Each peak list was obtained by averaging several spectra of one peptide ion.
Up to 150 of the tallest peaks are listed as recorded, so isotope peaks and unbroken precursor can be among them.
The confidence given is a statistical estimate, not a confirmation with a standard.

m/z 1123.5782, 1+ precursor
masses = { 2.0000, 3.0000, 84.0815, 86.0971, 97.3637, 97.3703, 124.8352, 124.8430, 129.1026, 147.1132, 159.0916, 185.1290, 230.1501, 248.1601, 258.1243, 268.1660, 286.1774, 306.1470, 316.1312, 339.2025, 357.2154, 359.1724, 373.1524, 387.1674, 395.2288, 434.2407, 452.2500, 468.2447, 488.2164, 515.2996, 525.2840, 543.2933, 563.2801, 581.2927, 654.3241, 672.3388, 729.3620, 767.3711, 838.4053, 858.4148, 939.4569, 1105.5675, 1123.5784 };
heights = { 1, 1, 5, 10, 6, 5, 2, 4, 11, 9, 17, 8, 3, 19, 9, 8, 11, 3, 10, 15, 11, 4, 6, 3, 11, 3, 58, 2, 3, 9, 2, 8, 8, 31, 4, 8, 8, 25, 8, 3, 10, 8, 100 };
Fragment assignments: y1+ 147.1132 | y2+ 248.1601 | y3+ 395.2288 | y4+ 452.2500 | y5+ 581.2927 | y6+ 767.3711 | y7+ 838.4053 | y8+ 939.4569 | b2+ 185.1290 | b3+ 286.1774 | b4+ 357.2154 | b5+ 543.2933 | b6+ 672.3388 | b7+ 729.3620 | y1-H2O+ 129.1026 | y2-H2O+ 230.1501 | y4-H2O+ 434.2407 | y5-H2O+ 563.2801 | b5-H2O+ 525.2840 | b6-H2O+ 654.3241 | b8-H2O+ 858.4148 | a5+ 515.2996 | prec-H2O+ 1105.5675 | prec+ 1123.5784 | int. AW 258.1243 | int. GFT 306.1470 | int. WE 316.1312 | int. TAW 359.1724 | int. WEG 373.1524 | int. AWE 387.1674 | int. TAWE 488.2164 | immonium K-NH3 84.0815 | immonium L/I 86.0971 | immonium W 159.0916
Suggested sequence: LATAWEGFTK, high
Formula: C53H78N12O15; Calculated mass: 1122.5710 Da; Cleavages seen: 8 of 9; Source protein: Formate acetyltransferase 1 (pflB, P09373); Residues: 8-17; Stretches of unproven order: L1-A2

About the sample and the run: Origin (species): Escherichia coli. MS/MS fragmentation: HCD.